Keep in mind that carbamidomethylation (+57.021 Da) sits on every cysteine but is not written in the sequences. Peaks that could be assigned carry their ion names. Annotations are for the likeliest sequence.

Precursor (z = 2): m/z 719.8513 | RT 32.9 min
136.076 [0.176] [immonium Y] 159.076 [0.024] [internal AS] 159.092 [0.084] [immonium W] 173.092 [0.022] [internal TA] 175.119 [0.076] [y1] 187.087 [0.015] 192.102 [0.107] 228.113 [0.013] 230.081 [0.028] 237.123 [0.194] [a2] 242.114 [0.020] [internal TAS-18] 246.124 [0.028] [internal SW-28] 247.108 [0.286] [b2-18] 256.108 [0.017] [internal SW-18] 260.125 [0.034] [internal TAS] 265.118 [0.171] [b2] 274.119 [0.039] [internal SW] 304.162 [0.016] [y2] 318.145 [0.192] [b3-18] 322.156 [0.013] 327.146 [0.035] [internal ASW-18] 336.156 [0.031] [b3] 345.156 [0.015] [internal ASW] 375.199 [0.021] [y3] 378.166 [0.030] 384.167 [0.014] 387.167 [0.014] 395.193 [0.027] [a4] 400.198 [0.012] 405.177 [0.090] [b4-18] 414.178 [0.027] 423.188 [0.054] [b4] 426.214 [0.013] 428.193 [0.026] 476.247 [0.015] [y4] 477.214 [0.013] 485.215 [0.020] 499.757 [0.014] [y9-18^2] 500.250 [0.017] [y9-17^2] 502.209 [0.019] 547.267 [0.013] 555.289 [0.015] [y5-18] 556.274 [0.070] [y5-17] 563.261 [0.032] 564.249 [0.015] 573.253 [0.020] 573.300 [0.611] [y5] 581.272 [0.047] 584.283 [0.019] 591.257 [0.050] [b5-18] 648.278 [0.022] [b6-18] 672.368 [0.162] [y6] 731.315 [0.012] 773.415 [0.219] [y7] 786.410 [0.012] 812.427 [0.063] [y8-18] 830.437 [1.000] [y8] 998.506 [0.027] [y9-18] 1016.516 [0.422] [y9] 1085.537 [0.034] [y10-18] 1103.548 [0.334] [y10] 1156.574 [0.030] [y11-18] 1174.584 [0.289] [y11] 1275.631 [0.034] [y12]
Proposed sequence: YTASWGTVPTAER (confidence 99%)
Molecular formula: C64H95N17O21
Calculated monoisotopic mass: 1437.6888 Da
Error: -0.6 ppm
Bonds covered: 12 of 12
From protein: Uncharacterized protein (CTM46_00960, A0A2D3LHS0)
Species: Prevotella intermedia
Neutral mass: 1437.688 Da

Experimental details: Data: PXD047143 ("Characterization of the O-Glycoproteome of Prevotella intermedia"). Organism: Prevotella intermedia ATCC 25611 = DSM 20706. Sample details: strain: ATCC 25611. The proteins had been digested by trypsin. Which instrument? Orbitrap Fusion Lumos.